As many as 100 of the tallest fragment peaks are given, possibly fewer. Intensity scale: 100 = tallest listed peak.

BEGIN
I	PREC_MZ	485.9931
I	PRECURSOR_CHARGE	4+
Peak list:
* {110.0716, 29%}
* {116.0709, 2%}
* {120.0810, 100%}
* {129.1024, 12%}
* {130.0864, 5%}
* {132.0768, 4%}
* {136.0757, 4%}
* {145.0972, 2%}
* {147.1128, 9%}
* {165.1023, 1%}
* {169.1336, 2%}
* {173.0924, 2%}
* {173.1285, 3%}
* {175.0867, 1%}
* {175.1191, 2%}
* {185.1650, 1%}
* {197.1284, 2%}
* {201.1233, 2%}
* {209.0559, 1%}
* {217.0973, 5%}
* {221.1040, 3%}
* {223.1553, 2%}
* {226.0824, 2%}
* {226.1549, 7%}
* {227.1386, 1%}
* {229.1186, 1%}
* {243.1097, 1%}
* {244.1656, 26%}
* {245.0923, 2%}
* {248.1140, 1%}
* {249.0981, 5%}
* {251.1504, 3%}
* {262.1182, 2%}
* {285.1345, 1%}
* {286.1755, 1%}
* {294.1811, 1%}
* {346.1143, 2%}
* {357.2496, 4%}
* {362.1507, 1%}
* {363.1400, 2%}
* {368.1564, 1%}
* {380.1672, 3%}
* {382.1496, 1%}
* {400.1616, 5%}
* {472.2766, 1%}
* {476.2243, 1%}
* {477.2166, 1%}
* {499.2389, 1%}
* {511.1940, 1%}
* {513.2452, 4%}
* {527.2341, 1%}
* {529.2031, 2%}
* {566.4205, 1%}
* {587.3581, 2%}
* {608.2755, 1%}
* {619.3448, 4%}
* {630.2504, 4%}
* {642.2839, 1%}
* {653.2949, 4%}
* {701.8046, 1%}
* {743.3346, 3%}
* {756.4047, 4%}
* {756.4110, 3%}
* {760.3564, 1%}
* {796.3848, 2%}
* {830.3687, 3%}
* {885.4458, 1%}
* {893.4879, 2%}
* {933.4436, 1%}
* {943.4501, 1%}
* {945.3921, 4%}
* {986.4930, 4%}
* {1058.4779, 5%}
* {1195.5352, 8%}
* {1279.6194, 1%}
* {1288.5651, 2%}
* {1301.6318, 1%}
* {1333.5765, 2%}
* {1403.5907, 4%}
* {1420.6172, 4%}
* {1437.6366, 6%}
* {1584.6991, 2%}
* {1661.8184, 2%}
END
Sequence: FNQHLDSLTEHFDIPK (almost certain)
Mods: none
Molecular formula: C88H129N23O27
Calculated monoisotopic mass: 1939.9428 Da
Mass error: +0.2 ppm
Share of listed intensity explained: 69%
Bonds covered: 11 of 15
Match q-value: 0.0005
Order not fixed by the main ion series: F1-N2, Q3-H4, D6-L8
Annotation:
147.1128	y1
244.1656	y2
357.2496	y3
472.2766	y4
619.3448	y5
756.4047	y6
885.4458	y7
986.4930	y8
1301.6318	y11
262.1182	b2
527.2341	b4
1584.6991	b13
129.1024	y1-H2O
130.0864	y1-NH3
226.1549	y2-H2O
227.1386	y2-NH3
1661.8184	y14-H2O
245.0923	b2-NH3
653.2949	b11-NH3 2+
499.2389	a4
173.1285	int(SL-CO)
201.1233	int(SL)
223.1553	int(HL-CO)
229.1186	int(LD)
243.1097	int(NQ)
251.1504	int(HL)
285.1345	int(HF)
368.1564	int(TEH)
380.1672	int(NQH)
400.1616	int(HFD)
513.2452	int(HFDI)
529.2031	int(EHFD)
110.0716	immonium H
120.0810	immonium F

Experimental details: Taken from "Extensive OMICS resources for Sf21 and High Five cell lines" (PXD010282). The study's record names Spodoptera frugiperda and Trichoplusia ni. Recorded for this sample: strain: Sf21; material: cells; extract: tryptic peptides, high pH reversed-phase prefractionated; method: MaxQuant Andromeda peak list, HCD FTMS. Proteolytic enzyme: trypsin. Peaks come from MaxQuant's processed lists, in which most multiply charged fragments are given as 1+.